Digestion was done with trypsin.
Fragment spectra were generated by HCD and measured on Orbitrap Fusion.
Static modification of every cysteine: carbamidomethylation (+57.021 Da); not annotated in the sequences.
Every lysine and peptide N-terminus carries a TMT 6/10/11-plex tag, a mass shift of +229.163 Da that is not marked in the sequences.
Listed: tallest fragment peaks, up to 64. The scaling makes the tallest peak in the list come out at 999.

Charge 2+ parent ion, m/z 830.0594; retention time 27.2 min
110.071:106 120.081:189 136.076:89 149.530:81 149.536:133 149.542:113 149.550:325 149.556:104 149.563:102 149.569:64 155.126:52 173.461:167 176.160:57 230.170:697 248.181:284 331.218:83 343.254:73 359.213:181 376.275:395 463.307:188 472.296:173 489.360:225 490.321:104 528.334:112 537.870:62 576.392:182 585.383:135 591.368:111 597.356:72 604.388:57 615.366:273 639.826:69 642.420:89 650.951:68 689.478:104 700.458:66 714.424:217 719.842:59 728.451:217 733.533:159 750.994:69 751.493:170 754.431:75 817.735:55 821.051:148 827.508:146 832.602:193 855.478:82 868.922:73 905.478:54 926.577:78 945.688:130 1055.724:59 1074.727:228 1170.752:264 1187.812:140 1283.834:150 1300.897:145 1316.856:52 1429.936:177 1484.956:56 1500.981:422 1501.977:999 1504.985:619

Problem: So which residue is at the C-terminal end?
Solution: Lysine, K.

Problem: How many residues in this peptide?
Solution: 8 residues long.

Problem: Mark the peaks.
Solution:
376.275	y1
733.533	y2
832.602	y3
945.688	y4
1074.727	y5
537.870	y5^2
1187.812	y6
1300.897	y7
650.951	y7^2
359.213	b1
472.296	b2
585.383	b3
714.424	b4
827.508	b5
926.577	b6
1283.834	b7
642.420	b7^2
331.218	a1
821.051	precursor-H2O^2
230.170	tag ion

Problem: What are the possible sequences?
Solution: {"ELLEIVKK": 0.99}